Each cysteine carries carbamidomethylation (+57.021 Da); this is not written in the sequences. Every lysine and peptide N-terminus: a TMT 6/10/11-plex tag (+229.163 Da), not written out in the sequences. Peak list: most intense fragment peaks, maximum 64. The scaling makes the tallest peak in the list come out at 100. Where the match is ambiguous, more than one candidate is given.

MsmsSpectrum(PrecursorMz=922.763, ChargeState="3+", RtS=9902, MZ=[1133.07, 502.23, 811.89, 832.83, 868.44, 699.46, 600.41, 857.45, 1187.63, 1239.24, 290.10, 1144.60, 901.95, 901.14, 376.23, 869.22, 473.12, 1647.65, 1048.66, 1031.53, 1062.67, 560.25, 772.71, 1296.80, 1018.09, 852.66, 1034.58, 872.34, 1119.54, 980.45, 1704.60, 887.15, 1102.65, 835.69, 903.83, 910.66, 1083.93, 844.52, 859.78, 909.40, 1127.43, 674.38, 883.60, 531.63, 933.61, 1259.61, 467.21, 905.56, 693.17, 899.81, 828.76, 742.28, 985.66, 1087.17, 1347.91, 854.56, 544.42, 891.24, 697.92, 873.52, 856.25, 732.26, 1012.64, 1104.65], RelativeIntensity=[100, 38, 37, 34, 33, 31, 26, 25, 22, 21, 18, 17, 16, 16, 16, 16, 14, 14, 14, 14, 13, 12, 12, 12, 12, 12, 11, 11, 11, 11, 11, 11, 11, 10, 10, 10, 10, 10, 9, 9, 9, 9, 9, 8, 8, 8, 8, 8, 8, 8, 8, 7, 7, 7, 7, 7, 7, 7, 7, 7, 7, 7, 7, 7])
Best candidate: LQEVPHEGPMCDLLWS[Formyl]DPDDR, fairly confident, 85%
Formula: C116[13C]4H181N30[15N]O40S2; Monoisotopic mass: 2765.2628 Da; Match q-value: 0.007; Precursor neutral mass: 2765.267 Da; Order taken from the database: L1-E3, P5-H6, P9-M10, L14-W15, S16-D17, P18-D19
Ions assigned: {"y2": 290.10, "y4": 502.23, "y6": 732.26, "y8": 1031.53, "y9": 1144.60, "y10": 1259.61, "y13": 1647.65, "y14": 1704.60, "y18^2": 1083.93, "b3": 600.41, "b4": 699.46, "b6": 933.61, "b7": 1062.67, "b8": 1119.54, "b8^2": 560.25, "b10": 1347.91, "b10^2": 674.38, "b12^2": 811.89, "b13^2": 868.44, "b15^2": 1018.09, "b17^2": 1133.07, "b19^2": 1239.24, "b20^2": 1296.80, "b8-NH3": 1102.65, "a6": 905.56, "y17^2 or a7": 1034.58}

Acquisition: The sample is from Homo sapiens. Sample conditions: run type: fraction series; strain: Jurkat; material: cells; health: T-cell acute lymphoblastic leukemia cell line; time: 4 hours; tmt channels: vehicle (DMSO) x3, ALV1 1 µM, ALV2 1 µM; fraction: 7. Enzymatic digestion was performed using trypsin. Spectra were acquired by CID fragmentation; the instrument was Orbitrap Fusion Lumos. Low-resolution MS/MS; allow 0.5 m/z on fragment masses.